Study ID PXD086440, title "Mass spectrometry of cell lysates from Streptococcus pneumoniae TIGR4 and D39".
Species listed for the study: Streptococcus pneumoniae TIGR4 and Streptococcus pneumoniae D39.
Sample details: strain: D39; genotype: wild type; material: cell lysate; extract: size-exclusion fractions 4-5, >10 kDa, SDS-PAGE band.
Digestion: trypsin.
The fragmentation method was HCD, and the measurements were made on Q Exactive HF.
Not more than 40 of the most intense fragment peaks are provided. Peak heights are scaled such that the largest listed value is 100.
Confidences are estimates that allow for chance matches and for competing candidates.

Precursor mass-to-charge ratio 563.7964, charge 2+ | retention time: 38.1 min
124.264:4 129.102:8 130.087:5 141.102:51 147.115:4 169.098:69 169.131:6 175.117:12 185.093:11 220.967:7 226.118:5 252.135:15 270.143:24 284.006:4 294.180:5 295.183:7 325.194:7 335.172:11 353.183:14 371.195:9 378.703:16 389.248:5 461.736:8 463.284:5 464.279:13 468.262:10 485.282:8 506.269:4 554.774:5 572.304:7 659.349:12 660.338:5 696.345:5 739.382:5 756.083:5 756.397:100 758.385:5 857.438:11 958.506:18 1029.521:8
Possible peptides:
  PATTPSSPNVR | 0.99
Modifications: none
Calculated mass: 1125.5778 Da
Explained intensity: 76%
Backbone bonds with an ion: 8 of 10
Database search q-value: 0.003
What each peak is:
- y7+, 756.40
- b2+, 169.10
- a2+, 141.10
- b3+, 270.14
- y9+, 958.51
- y7++, 378.70
- b3-H2O+, 252.14
- b4-H2O+, 353.18
- y6+, 659.35
- y1+, 175.12
- y8+, 857.44
- int PS, 185.09
- y4-NH3+, 468.26
- b4+, 371.20
- y10+, 1029.52
- y4+, 485.28
- y5+, 572.30
- y7-NH3+, 739.38
- y10-H2O++, 506.27